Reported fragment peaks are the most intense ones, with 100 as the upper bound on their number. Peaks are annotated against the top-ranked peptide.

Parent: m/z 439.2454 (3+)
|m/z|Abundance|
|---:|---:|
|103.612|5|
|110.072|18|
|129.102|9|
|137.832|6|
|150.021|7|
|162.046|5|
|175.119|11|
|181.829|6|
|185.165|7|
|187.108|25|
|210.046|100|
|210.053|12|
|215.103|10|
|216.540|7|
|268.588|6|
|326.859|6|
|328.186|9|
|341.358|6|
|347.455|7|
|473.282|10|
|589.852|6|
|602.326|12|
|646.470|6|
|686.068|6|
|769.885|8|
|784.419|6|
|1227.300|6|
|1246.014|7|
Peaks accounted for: 175.119 y1 +R, 473.282 y4 +ALN, 602.326 y5 +E, 215.103 b2 +DV, 328.186 b3 +L, 187.108 a2
Hits: {"DVLVSTVEALNR": "90%"}
Monoisotopic mass: 1314.7143 Da
Error: +0.0 ppm
Matched intensity: 23%
Bond coverage: 5 of 11
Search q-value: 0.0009
From protein: Protein translocase subunit SecDF (secDF, O32047)
Precursor neutral mass: 1314.714 Da
Order taken from the database: D1-V2, V4-V7, A9-N11

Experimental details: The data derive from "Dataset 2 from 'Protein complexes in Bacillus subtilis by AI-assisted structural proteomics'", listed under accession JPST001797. The material is from Bacillus subtilis subsp. subtilis str. 168. In-cell DSSO crosslinking, lysis, insoluble debris fraction, tryptic digestion, SCX enrichment/fractionation then peptide SEC; LC-MS/MS on Q Exactive HF with Ultimate 3000 UHPLC. The sample: strain: 168; material: cell debris (insoluble fraction); treatment: in-cell crosslinking with DSSO; fraction: SCX 14. Enzyme used for proteolysis: trypsin. MS instrument: Q Exactive HF.